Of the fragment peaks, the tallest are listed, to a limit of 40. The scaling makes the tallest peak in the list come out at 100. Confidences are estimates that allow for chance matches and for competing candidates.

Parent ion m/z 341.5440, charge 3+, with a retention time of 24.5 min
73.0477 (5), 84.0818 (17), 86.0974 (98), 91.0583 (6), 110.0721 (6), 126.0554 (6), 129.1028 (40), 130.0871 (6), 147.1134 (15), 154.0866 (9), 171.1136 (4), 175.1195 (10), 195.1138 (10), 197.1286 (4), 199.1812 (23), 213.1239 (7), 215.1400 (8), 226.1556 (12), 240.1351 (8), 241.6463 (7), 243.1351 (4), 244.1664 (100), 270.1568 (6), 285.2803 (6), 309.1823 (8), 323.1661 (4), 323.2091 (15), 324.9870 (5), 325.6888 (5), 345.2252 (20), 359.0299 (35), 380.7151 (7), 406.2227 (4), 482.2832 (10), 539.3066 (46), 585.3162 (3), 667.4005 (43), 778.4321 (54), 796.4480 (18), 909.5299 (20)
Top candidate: LIEKGHGIR
Estimated confidence: very high, 99%
Other possibilities: -
Modifications: none | Molecular formula: C45H79N15O12 | Theoretical neutral mass: 1021.6033 Da | Precursor error: +6.7 ppm | Explained intensity: 56% | Protein: Desmoplakin (DSP, P15924) | Species: Homo sapiens | Order not fixed by the main ion series: G7-I8
Interpreted peaks: 86.0974 [Imm-L/I], 778.4321 [y7-18], 539.3066 [y5], 667.4005 [y6], 199.1812 [a2], 909.5299 [y8], 345.2252 [y3], 796.4480 [y7], 84.0818 [Imm-K-17], 482.2832 [y4], 175.1195 [y1], 215.1400 [int. IE-28], 241.6463 [y4^2], 110.0721 [Imm-H], 270.1568 [y5^2], 325.6888 [y6-17^2], 171.1136 [int. GI], 243.1351 [int. IE]

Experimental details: Species of origin: Homo sapiens. The sample: extract: MHC class I immunoprecipitated peptides. The peptides were not produced by a protease digestion step. Spectra from orbitrap.